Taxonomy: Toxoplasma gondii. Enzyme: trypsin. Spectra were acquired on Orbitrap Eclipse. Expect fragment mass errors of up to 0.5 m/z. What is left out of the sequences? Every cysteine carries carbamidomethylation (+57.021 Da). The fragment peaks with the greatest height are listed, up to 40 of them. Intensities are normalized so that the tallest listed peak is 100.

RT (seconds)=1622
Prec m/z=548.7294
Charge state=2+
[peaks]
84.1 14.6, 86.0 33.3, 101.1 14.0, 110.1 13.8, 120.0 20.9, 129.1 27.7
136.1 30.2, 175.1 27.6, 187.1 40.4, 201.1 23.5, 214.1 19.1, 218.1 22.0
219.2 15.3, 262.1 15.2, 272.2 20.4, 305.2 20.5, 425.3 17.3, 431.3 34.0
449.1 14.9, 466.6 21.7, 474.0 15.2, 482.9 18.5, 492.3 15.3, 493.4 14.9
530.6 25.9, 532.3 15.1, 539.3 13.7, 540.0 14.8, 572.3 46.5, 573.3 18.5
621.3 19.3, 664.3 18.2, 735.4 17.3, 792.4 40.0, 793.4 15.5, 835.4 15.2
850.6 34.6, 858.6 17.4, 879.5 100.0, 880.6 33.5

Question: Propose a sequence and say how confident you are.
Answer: GCSGYFYSR
Estimated confidence: 0.99
Competing matches: none in contention

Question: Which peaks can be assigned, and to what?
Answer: y7 879.5 | y4 572.3 | y6 792.4 | y7 isotope 880.6 | immonium Y 136.1 | y1 175.1 | b2 218.1 | immonium F 120.0 | b3 305.2 | y4 isotope 573.3 | y5 735.4 | y3 425.3 | y6 isotope 793.4 | b7 835.4 | y2 262.1 | p-18^2+ 540.0

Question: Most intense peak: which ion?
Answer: The peak at m/z 879.5 is assigned to y7, which represents the last 7 residues (SGYFYSR), charge 1+.

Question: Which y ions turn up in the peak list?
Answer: y1, y2, y3, y4, y5, y6 and y7.

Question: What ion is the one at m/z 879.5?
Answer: The peak at m/z 879.5 is y7: the last 7 residues (SGYFYSR), charge 1+.

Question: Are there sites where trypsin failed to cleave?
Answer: Missed sites: 0.